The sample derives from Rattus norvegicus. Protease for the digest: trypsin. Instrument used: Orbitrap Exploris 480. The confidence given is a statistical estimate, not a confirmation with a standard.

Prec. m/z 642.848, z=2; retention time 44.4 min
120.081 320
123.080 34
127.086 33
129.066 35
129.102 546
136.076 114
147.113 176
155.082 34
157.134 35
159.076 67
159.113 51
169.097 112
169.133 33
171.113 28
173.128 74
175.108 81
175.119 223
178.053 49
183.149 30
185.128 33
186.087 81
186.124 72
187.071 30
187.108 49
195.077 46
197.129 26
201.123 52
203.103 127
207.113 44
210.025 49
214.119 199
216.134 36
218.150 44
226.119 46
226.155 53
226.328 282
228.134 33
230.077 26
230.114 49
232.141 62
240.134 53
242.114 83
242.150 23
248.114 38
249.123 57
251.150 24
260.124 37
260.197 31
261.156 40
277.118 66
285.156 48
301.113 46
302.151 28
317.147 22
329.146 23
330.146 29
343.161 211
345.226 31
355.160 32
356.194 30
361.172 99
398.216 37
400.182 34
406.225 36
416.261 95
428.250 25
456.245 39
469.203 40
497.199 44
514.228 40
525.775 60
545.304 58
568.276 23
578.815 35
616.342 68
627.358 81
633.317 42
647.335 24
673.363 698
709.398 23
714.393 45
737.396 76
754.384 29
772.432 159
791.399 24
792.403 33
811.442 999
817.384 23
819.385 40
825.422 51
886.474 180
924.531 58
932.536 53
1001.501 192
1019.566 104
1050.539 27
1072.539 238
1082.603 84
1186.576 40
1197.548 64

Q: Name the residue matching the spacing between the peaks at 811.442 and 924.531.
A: A residue mass of 113.084, that of leucine or isoleucine (L/I), matches the observed gap of 113.089.

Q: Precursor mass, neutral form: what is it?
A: Multiplying (m/z − 1.00728) by 2 gives a neutral mass of 1283.681 Da.

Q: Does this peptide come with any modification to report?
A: The answer is no.

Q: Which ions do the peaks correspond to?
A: 811.442 (y7), 175.119 (y1), 343.161 (b4-H2O), 203.103 (b2), 361.172 (b4), 1082.603 (y10), 242.114 (b3-H2O), 175.108 (a2), 627.358 (y5), 924.531 (y8), 714.393 (y6), 456.245 (b5-H2O), 260.124 (b3), 406.225 (y7^2+), 356.194 (internal-QNL)

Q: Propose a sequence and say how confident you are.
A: TTGTIPSPQNLR
Reliability: 0.99
Another precursor seems to contribute: VNADNVGAEALGR [z=2] - 214.119 (b2), 232.141 (y2), 285.156 (b3), 345.226 (y3), 400.182 (b4), 416.261 (y4), 514.228 (b5), 545.304 (y5), 616.342 (y6), 673.363 (y7), 772.432 (y8), 886.474 (y9), 1001.501 (y10), 1072.539 (y11), 1186.576 (y12)